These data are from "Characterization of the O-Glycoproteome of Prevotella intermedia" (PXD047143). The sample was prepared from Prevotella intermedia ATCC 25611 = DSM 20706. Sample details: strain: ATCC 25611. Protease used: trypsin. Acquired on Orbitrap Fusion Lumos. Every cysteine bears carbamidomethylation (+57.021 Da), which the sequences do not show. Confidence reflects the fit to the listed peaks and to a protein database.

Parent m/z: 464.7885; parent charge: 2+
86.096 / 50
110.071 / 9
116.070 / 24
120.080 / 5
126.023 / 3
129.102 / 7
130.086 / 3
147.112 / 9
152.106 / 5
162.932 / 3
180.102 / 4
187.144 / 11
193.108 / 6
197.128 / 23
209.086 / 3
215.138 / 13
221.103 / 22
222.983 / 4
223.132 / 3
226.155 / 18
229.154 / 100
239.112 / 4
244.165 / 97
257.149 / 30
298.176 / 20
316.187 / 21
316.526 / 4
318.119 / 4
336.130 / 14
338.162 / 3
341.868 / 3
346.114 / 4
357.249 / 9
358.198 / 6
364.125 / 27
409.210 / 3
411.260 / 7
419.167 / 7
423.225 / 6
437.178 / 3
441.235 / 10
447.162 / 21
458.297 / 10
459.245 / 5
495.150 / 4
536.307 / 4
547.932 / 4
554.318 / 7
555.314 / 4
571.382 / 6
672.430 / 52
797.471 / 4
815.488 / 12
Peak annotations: 86.096: immonium L/I, 129.102: y1-H2O, 130.086: y1-NH3, 147.112: y1, 187.144: internal TI-CO, 197.128: internal TI-H2O, 215.138: internal TI, 226.155: y2-H2O, 229.154: a2, 244.165: y2, 257.149: b2, 298.176: internal TIT-H2O, 316.187: internal TIT, 357.249: y3, 358.198: b3, 458.297: y4, 459.245: internal E(+14.02)TIT, 554.318: b5-H2O, 571.382: y5, 672.430: y6, 797.471: y7-H2O, 815.488: y7
Proposed peptides:
1. LE(+14.02)TITIPK (fairly confident)
Mods: methylation on E2
Molecular formula: C43H77N9O13
Theoretical neutral mass: 927.5641 Da
Precursor error: -1.8 ppm
Explained intensity: 69%
Protein: Cell surface protein (CUB97_10955, A0A2M8M4K3)
Location: 307-314
Taxon: Prevotella intermedia
Residues whose order the peaks leave open: none